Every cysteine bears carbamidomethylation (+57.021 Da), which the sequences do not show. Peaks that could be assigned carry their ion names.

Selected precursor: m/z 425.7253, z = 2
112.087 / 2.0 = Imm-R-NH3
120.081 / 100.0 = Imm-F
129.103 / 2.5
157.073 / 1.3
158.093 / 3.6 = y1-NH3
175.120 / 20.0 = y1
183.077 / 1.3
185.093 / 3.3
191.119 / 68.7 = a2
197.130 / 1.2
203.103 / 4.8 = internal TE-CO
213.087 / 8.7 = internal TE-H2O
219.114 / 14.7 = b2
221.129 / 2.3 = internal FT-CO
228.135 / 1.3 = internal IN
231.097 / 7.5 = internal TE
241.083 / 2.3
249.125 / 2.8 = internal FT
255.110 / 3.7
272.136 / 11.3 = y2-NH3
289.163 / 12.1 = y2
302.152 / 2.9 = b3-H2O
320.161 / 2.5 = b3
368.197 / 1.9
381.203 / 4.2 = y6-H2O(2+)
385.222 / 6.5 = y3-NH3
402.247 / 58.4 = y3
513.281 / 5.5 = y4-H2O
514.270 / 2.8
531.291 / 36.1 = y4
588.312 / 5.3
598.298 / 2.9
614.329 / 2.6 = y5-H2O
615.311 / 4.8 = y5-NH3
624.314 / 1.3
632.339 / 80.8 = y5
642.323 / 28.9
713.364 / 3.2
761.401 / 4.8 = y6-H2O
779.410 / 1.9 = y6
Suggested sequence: AFTEINR
Assignment confidence: 99%
Runners-up: none found
Modifications: none; Elemental formula: C37H59N11O12; Precursor error: +1.9 ppm; Matched intensity: 88%; Organism: Homo sapiens; Order not fixed by the main ion series: none

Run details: organism=Homo sapiens. Digestion of the proteins employed trypsin. Fragmentation | HCD.